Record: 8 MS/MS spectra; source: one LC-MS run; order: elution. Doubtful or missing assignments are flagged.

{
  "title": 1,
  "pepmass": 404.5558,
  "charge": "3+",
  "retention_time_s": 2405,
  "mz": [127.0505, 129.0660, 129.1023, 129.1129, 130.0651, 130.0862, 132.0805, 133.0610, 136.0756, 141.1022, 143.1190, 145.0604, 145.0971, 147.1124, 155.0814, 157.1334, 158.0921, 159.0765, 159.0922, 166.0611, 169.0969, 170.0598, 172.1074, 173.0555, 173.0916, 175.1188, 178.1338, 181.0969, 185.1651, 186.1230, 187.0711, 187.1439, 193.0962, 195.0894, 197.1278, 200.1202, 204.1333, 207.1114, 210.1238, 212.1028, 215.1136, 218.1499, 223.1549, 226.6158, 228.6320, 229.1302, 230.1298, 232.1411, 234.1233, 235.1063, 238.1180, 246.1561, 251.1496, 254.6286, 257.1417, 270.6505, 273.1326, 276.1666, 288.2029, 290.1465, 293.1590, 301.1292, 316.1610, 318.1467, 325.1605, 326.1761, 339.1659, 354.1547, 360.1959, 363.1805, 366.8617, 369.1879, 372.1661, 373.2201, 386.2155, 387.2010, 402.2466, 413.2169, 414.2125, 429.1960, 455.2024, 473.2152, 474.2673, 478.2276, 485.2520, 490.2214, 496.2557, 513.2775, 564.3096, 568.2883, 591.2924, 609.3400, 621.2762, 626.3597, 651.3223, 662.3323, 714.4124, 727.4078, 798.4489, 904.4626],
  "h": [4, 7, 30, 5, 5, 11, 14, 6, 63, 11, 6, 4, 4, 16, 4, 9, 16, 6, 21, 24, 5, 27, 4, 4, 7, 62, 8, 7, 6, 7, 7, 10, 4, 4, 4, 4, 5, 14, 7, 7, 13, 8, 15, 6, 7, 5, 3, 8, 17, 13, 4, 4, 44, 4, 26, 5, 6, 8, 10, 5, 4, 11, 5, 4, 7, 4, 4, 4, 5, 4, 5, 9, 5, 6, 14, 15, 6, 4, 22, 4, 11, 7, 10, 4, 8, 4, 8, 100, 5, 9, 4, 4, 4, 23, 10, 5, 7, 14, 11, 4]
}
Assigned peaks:
175.1188 → y1 +R
276.1666 → y2 +T
373.2201 → y3 +P
228.6320 → y4²⁺ +T(-h2o)
513.2775 → y5 +G
257.1417 → y5²⁺
626.3597 → y6 +L
727.4078 → y7 +T
798.4489 → y8 +A
366.8617 → y10³⁺ +HY
251.1496 → b2 +LH
414.2125 → b3 +Y
485.2520 → b4 +A
158.0921 → y1-NH3
496.2557 → y5-NH3
609.3400 → y6-NH3
234.1233 → b4-H2O²⁺
568.2883 → b5-H2O
223.1549 → a2
386.2155 → a3
145.0971 → AT-CO internal
155.0814 → AT-H2O internal
173.0916 → AT internal
181.0969 → T(-h2o)P internal
207.1114 → YA-CO internal
235.1063 → YA internal
238.1180 → GT(-h2o)P internal
273.1326 → HY-CO internal
301.1292 → HY internal
339.1659 → GT(-h2o)PT internal
372.1661 → HYA internal
473.2152 → HYAT internal
129.1129 → immonium R
136.0756 → immonium Y
Top candidate: LHYATLGT(-h2o)PTR, 0.80; another sequence or form, 0.20
Precursor neutral mass: 1210.646 Da

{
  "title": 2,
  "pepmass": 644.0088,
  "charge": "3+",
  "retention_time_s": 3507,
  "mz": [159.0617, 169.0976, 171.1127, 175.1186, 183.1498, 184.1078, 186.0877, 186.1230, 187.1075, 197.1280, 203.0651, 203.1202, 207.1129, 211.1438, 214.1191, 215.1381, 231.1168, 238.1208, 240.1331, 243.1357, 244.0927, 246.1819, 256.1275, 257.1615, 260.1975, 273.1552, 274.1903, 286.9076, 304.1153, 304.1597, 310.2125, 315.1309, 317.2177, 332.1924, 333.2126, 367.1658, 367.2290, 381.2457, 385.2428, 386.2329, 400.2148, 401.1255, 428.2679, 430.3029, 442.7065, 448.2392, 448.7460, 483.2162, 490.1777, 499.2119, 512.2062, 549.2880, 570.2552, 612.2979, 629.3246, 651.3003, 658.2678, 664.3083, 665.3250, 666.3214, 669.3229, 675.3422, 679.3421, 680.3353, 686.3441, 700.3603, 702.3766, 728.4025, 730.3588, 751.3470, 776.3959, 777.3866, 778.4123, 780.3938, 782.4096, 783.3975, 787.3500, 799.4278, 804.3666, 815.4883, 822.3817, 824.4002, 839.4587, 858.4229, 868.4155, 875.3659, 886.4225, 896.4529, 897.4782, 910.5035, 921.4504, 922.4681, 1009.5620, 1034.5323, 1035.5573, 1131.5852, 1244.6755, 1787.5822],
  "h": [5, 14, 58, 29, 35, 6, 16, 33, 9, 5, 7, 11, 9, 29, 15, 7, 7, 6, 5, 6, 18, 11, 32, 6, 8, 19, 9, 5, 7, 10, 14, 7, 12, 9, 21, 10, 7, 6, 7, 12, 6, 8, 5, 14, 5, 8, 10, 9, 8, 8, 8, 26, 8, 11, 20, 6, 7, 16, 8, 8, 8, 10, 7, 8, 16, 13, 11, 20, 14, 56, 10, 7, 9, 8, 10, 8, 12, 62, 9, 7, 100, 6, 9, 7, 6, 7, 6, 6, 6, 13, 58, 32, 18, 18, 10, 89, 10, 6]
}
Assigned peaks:
246.1819 → y2 +VK
333.2126 → y3 +S
448.2392 → y4 +D
549.2880 → y5 +T
664.3083 → y6 +D
751.3470 → y7 +S
822.3817 → y8 +A
921.4504 → y9 +V
1034.5323 → y10 +L
1131.5852 → y11 +P
1244.6755 → y12 +I
171.1127 → b2 +VA
686.3441 → b6
799.4278 → b7 +I
400.2148 → b7²⁺
448.7460 → b8²⁺ +P
1009.5620 → b9 +L
367.1658 → y7-H2O²⁺
804.3666 → y8-H2O
483.2162 → b5-H2O
669.3229 → b6-NH3
782.4096 → b7-NH3
257.1615 → a3
169.0976 → SV-H2O internal
183.1498 → IP-CO internal
186.0877 → AN internal
187.1075 → SV internal
203.0651 → SD internal
211.1438 → IP internal
244.0927 → NE internal
273.1552 → SK(cam) internal
304.1153 → SDT internal
310.2125 → PLV internal
315.1309 → ANE internal
381.2457 → PLVA internal
Top candidate: VANESK(cam)IPLVASDTDSVK, 0.75; another sequence or form, 0.25
Precursor neutral mass: 1929.005 Da

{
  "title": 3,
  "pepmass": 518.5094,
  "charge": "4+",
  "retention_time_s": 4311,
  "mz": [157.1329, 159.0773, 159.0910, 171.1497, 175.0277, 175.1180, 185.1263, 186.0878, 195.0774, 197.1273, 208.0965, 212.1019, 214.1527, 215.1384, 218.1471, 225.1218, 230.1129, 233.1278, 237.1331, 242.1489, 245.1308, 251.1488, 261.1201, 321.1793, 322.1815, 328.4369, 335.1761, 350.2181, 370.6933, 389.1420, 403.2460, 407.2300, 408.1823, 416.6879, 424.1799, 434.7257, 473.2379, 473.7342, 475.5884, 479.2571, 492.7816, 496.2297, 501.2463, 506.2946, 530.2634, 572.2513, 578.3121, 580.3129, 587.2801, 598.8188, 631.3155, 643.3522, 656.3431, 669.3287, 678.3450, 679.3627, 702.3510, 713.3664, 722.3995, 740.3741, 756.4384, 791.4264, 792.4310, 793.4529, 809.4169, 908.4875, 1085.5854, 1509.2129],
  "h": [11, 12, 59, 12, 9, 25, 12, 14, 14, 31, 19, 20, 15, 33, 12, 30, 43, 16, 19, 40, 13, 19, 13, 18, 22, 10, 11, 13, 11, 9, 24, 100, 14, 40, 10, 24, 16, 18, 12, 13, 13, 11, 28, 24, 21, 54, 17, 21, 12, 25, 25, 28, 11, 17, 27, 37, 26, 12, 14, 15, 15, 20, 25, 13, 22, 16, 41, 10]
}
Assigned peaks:
175.1180 → y1 +R
473.2379 → y5
530.2634 → y6 +G
631.3155 → y7 +T
702.3510 → y8 +A
335.1761 → b5²⁺
740.3741 → b6 +A
370.6933 → b6²⁺
434.7257 → b7²⁺ +Q
572.2513 → b9²⁺ +C(cam)D
Top candidate: HRDFLAQC(cam)DLLATGT(-h2o)TGGR, 0.45; HRDFLAQC(cam)DLLATGTT(-h2o)GGR, 0.45; another sequence or form, 0.10
Precursor neutral mass: 2070.008 Da

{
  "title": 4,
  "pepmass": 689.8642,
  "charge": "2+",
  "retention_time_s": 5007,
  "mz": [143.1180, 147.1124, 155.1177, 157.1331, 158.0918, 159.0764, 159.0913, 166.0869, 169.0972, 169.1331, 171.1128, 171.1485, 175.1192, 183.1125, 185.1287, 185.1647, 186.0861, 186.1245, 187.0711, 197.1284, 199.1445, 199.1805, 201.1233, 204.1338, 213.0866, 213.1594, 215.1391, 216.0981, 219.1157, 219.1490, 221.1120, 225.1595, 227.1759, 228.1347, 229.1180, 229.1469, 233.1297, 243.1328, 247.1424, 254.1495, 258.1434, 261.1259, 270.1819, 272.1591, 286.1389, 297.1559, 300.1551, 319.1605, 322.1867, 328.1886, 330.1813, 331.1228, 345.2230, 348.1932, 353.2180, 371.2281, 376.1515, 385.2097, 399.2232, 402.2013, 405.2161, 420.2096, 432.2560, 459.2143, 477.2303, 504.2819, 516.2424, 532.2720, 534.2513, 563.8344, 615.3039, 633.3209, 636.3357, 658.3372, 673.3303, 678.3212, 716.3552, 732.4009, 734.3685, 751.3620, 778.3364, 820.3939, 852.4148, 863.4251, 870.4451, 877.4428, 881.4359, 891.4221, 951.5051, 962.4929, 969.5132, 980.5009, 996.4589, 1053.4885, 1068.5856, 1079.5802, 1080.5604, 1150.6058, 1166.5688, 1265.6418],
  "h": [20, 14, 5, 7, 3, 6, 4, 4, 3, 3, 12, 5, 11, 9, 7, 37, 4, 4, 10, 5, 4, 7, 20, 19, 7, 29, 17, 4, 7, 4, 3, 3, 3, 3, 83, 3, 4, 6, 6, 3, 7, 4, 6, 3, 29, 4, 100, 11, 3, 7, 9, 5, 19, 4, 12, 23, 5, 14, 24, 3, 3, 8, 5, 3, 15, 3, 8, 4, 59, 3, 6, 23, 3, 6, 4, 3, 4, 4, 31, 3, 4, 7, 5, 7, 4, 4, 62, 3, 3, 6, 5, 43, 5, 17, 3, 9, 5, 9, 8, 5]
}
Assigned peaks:
147.1124 → y1 +K
204.1338 → y2 +G
319.1605 → y3 +N(deam)
420.2096 → y4 +T
477.2303 → y5 +G
534.2513 → y6 +G
633.3209 → y7 +V
734.3685 → y8 +T
881.4359 → y9 +F
980.5009 → y10 +V
1079.5802 → y11 +V
1150.6058 → y12 +A
1265.6418 → y13 +D
229.1180 → b2 +ID
300.1551 → b3 +A
399.2232 → b4 +V
186.1245 → y2-H2O
402.2013 → y4-H2O
459.2143 → y5-H2O
516.2424 → y6-H2O
615.3039 → y7-H2O
716.3552 → y8-H2O
863.4251 → y9-H2O
962.4929 → y10-H2O
201.1233 → a2
272.1591 → a3
371.2281 → a4
143.1180 → AV-CO internal
159.0764 → GT internal
171.1128 → AV internal
171.1485 → VV-CO internal
187.0711 → DA internal
199.1445 → VV internal
216.0981 → GGT internal
219.1490 → VF-CO internal
247.1424 → VF internal
258.1434 → TVG internal
270.1819 → AVV internal
286.1389 → DAV internal
330.1813 → VFT-H2O internal
331.1228 → GGTN(deam) internal
348.1932 → VFT internal
385.2097 → DAVV internal
405.2161 → FTVG internal
Top candidate: IDAVVFTVGGTN(deam)GK, 0.99
Chemical formula: C61H99N15O21
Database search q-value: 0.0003
Precursor neutral mass: 1377.714 Da

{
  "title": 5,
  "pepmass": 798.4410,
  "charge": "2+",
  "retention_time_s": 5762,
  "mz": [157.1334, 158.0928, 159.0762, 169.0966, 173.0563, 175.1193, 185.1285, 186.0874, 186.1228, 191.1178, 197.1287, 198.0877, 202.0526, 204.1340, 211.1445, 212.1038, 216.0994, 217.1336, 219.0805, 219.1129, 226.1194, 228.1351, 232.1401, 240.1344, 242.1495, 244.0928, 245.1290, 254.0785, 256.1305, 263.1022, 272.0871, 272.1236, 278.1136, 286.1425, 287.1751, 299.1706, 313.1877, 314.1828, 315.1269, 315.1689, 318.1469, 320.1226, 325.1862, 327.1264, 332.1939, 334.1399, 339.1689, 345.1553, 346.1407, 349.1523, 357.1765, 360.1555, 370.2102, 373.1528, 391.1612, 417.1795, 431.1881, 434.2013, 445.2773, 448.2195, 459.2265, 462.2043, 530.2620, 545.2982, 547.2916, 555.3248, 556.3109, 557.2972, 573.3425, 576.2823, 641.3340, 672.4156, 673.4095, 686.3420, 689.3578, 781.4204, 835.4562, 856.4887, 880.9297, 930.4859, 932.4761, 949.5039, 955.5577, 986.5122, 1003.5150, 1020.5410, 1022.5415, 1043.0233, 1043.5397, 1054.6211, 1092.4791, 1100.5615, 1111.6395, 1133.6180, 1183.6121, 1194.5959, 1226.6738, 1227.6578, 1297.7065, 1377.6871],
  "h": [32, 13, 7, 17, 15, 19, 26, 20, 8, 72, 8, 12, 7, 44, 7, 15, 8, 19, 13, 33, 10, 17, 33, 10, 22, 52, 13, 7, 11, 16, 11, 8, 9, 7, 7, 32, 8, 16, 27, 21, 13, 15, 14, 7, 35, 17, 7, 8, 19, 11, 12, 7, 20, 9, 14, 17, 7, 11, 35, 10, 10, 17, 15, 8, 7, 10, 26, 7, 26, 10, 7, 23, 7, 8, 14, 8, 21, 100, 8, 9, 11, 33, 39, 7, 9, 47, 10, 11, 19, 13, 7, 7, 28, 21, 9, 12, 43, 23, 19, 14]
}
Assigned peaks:
175.1193 → y1 +R
232.1401 → y2 +G
545.2982 → y5 +VVD
856.4887 → y8 +PTL
955.5577 → y9 +V
1054.6211 → y10 +V
1111.6395 → y11 +G
1226.6738 → y12 +D
1297.7065 → y13 +A
185.1285 → b2 +AL
299.1706 → b3 +N
370.2102 → b4 +A
641.3340 → b7 +DGV
158.0928 → y1-NH3
1133.6180 → b12-NH3
157.1334 → a2
244.0928 → ADG internal
272.1236 → DGV internal
Top candidate: ALNADGVVPTLVVDGR, 0.99
Chemical formula: C69H118N20O23
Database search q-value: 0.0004
Precursor neutral mass: 1594.867 Da

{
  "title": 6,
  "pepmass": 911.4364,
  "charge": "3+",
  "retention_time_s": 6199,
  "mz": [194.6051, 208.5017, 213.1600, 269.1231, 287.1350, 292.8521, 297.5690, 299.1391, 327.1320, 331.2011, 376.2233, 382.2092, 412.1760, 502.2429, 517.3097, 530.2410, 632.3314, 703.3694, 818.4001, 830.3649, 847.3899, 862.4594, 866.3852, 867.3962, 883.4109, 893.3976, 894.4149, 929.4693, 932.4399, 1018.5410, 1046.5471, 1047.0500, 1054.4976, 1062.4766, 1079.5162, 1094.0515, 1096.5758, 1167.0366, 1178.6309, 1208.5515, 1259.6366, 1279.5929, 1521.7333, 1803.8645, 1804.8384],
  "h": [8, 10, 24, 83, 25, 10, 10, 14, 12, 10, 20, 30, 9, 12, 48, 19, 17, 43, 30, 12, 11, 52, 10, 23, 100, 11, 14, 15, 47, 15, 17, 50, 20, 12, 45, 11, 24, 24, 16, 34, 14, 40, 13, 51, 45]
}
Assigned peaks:
517.3097 → y5
632.3314 → y6 +D
703.3694 → y7 +A
818.4001 → y8 +D
932.4399 → y9 +N
1079.5162 → y10 +F
1208.5515 → y11 +E
1279.5929 → y12 +A
1803.8645 → y17
1167.0366 → y22²⁺
287.1350 → b3 +NAT
1062.4766 → y10-NH3
269.1231 → b3-H2O
382.2092 → b4-H2O
Top candidate: NATIFSSAHPADQLAEFNDADSALAR, 0.90
Chemical formula: C117H178N34O42
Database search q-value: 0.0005
Precursor neutral mass: 2731.287 Da
Peptide ends: one end was not made by the enzyme

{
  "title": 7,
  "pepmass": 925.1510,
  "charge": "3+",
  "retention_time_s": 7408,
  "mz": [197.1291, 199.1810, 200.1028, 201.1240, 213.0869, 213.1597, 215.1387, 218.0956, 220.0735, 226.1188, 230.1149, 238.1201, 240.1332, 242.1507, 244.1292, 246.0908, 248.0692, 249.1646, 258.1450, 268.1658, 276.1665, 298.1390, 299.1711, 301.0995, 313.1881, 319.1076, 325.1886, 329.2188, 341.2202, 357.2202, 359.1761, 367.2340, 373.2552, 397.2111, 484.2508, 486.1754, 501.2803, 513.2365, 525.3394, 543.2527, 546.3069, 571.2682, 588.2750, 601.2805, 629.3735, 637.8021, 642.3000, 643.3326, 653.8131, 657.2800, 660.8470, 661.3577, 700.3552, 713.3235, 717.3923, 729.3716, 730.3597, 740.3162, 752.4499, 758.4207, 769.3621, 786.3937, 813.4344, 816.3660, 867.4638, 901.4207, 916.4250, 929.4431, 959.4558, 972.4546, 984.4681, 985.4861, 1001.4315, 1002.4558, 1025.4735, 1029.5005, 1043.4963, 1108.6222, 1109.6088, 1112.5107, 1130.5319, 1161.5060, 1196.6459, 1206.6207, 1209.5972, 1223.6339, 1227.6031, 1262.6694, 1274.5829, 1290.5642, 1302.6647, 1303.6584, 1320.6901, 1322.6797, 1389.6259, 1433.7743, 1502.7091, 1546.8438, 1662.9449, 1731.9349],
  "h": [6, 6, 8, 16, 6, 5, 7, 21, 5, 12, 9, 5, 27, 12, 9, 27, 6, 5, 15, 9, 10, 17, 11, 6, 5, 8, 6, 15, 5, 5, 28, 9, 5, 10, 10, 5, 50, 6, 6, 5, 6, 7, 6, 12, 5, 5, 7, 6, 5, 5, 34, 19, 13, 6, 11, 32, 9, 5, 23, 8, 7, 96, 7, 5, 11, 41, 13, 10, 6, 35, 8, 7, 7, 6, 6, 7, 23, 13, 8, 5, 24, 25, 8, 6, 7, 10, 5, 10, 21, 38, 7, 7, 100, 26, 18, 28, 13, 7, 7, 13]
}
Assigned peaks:
373.2552 → y3 +VVR
752.4499 → y6 +HIE
867.4638 → y7 +D
1108.6222 → y9 +QI
1223.6339 → y10 +D
1320.6901 → y11 +P
660.8470 → y11²⁺
1433.7743 → y12 +L
717.3923 → y12²⁺
1546.8438 → y13 +I
1731.9349 → y15 +AN
201.1240 → b2 +IS
258.1450 → b3 +G
357.2202 → b4 +V
929.4431 → b10
1227.6031 → b13 +IAN
1206.6207 → y10-NH3
1302.6647 → y11-H2O
1303.6584 → y11-NH3
240.1332 → b3-H2O
713.3235 → b8-NH3
1025.4735 → b11-NH3
1209.5972 → b13-H2O
1322.6797 → b14-H2O
329.2188 → a4
226.1188 → SGV-H2O internal
244.1292 → SGV internal
299.1711 → IAN internal
313.1881 → AQI internal
341.2202 → NIL internal
Top candidate: ISGVSN(deam)GNAQIANILPDQIDHIEVVR, 0.70; ISGVSNGN(deam)AQIANILPDQIDHIEVVR, 0.15; another sequence or form, 0.15
Precursor neutral mass: 2772.431 Da

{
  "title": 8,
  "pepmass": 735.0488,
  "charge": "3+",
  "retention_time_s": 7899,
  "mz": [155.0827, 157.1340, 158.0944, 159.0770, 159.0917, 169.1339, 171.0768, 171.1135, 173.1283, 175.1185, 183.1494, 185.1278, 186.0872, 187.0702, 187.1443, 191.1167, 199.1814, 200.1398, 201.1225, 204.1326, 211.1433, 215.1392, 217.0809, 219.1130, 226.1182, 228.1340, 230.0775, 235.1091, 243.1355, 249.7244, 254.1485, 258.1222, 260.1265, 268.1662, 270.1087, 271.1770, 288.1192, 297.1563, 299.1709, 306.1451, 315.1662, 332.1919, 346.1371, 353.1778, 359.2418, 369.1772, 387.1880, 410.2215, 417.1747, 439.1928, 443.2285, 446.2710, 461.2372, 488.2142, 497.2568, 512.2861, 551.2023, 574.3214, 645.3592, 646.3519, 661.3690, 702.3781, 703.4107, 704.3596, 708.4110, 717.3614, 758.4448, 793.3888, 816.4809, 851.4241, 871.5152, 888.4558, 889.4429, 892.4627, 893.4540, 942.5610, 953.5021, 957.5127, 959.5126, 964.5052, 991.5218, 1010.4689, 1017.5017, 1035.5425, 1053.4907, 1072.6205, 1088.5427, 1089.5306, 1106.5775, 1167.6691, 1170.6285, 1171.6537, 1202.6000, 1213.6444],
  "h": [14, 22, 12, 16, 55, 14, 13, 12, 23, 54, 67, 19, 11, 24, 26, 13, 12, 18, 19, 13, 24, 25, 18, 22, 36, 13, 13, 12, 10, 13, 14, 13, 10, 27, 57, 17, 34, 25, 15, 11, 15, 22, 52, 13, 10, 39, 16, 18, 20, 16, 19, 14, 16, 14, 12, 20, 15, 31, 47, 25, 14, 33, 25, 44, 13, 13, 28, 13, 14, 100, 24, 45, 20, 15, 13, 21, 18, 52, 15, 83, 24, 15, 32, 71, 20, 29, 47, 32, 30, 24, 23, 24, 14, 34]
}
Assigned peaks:
204.1326 → y2 +GK
332.1919 → y3 +Q
461.2372 → y4 +E
574.3214 → y5 +L
645.3592 → y6 +A
758.4448 → y7 +L
871.5152 → y8 +L
942.5610 → y9 +A
1167.6691 → y11 +PQ
187.0702 → b2 +N(deam)A
288.1192 → b3 +T
387.1880 → b4 +V
315.1662 → y3-NH3
443.2285 → y4-H2O
1035.5425 → y20-H2O²⁺
270.1087 → b3-H2O
369.1772 → b4-H2O
159.0770 → a2
260.1265 → a3
297.1563 → PQA internal
Top candidate: N(deam)ATVVSFDNSPQALLALEQGK, 0.95
Chemical formula: C96H155N25O34
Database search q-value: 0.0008
Precursor neutral mass: 2202.125 Da

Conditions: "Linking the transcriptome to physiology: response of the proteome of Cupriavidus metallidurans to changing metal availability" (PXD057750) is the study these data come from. The sample analysed here came from Cupriavidus metallidurans CH34. Conditions of this sample: medium: Tris-buffered mineral salt medium with sodium gluconate. Cleaved with trypsin. Tandem mass spectra were obtained on Orbitrap Exploris 480 by means of HCD fragmentation.